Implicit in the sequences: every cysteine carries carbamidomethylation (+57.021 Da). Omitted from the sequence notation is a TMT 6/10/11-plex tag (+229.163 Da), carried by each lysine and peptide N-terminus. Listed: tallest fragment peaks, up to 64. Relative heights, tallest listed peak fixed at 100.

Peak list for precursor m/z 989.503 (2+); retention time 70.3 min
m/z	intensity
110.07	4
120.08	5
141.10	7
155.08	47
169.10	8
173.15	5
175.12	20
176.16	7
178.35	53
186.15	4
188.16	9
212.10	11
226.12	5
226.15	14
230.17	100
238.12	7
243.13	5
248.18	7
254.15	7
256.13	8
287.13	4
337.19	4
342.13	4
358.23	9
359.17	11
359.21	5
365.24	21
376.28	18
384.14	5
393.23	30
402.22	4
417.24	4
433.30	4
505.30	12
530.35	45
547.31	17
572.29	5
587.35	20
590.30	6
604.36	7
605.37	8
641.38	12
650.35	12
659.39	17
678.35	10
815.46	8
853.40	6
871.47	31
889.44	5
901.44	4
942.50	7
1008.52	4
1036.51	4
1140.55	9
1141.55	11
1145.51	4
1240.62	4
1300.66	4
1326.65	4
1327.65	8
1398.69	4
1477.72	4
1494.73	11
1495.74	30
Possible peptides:
- YPGMPNFAPDEPGK [90%]
Modifications: only the fixed ones
Calculated monoisotopic mass: 1977.0072 Da
Matched intensity: 46%
Organism: Homo sapiens
Labelled peaks: whole tag 230.17 | y3 530.35 | y6 871.47 | b1 393.23 | a1 365.24 | y1 376.28 | b3 547.31 | y4 659.39 | y4-H2O 641.38 | a4 650.35 | int. PNF 359.17 | b4 678.35 | y7 942.50 | b6 889.44 | F immonium 120.08 | y2 433.30 | a7 1008.52 | y10 1300.66 | int. PDE 342.13 | b7 1036.51

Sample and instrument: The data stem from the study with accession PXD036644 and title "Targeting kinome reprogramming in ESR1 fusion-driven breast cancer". Species listed for the study: Homo sapiens and Mus musculus. Experimental condition: material: patient-derived xenograft tumor; clinical group: ER-positive breast cancer; fraction: 04. The digesting enzyme was trypsin. Run on LTQ Orbitrap, fragmented with HCD.